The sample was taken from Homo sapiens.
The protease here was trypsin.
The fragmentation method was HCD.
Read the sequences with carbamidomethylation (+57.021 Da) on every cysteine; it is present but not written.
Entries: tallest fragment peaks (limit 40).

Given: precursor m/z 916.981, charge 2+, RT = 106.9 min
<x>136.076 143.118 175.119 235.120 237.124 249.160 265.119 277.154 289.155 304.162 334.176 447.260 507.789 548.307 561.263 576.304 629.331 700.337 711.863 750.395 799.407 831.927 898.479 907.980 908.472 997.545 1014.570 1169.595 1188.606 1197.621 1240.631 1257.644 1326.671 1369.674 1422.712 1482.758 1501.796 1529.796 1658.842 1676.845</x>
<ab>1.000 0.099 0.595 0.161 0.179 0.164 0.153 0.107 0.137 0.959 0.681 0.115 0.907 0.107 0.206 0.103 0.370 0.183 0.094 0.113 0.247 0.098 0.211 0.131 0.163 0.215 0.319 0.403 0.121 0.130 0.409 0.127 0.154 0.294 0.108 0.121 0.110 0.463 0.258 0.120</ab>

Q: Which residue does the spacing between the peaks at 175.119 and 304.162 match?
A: The spacing comes out at 129.043. That corresponds to glutamate (E), residue mass 129.043.

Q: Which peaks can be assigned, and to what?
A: {"y1": 175.119, "y2": 304.162, "y4": 561.263, "y8": 1014.570, "y8++": 507.789, "y11": 1257.644, "y11++": 629.331, "y13++": 750.395, "y14++": 831.927, "b3": 334.176, "b4": 447.260, "b5": 576.304, "b14": 1529.796, "b15": 1658.842, "y5-NH3": 700.337, "y6-NH3": 799.407, "y7-NH3": 898.479, "y8-NH3": 997.545, "y10-NH3": 1169.595, "y11-NH3": 1240.631, "y12-NH3": 1369.674, "y13-NH3": 1482.758, "a2": 143.118, "a5": 548.307, "a14": 1501.796, "p-H2O++": 907.980, "p-NH3++": 908.472, "int LY-CO": 249.160, "int LY": 277.154, "imm(Y)": 136.076}

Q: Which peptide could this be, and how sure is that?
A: GLYLEAGDVVVRQEER
Match confidence: 99%

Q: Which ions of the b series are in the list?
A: b3, b4, b5, b14 and b15.

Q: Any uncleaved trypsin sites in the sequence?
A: Uncut after R12; total 1.